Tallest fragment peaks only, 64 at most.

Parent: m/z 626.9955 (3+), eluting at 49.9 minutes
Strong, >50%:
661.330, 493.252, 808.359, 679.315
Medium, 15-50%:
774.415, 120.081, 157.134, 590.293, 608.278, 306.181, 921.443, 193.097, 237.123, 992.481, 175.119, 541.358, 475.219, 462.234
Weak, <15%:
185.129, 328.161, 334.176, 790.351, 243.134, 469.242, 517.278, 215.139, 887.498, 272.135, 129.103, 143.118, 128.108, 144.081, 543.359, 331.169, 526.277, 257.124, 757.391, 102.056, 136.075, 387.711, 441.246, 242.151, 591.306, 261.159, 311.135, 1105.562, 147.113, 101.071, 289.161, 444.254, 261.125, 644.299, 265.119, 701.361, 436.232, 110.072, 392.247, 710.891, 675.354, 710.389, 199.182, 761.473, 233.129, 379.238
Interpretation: (cam)-YIQQALLAIEADGFNR
Match confidence: 0.65
Alternatives: -
Observed mass: 1877.965 Da
What each peak is: 175.119 is y1 | 289.161 is y2 | 436.232 is y3 | 493.252 is y4 | 608.278 is y5 | 679.315 is y6 | 808.359 is y7 | 921.443 is y8 | 992.481 is y9 | 1105.562 is y10 | 334.176 is b2 | 462.234 is b3 | 590.293 is b4 | 661.330 is b5 | 774.415 is b6 | 887.498 is b7 | 272.135 is y2-NH3 | 790.351 is y7-H2O | 644.299 is b5-NH3 | 757.391 is b6-NH3 | 193.097 is a1 | 306.181 is a2 | 157.134 is internal AL-CO | 185.129 is internal AL | 215.139 is internal IE-CO | 242.151 is internal IQ | 243.134 is internal IE | 257.124 is internal QQ | 328.161 is internal QQA | 441.246 is internal IQQA | 101.071 is Q immonium | 102.056 is E immonium | 120.081 is F immonium | 136.075 is Y immonium

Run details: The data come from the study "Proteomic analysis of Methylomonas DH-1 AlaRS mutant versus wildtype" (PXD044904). The material is from Methylomonas sp. Recorded for this sample: strain: DH-1; material: cells; medium: nitrate mineral salts medium with 20% methane. The proteins had been digested by trypsin. Tandem mass spectra were obtained on Q Exactive Plus by means of HCD fragmentation.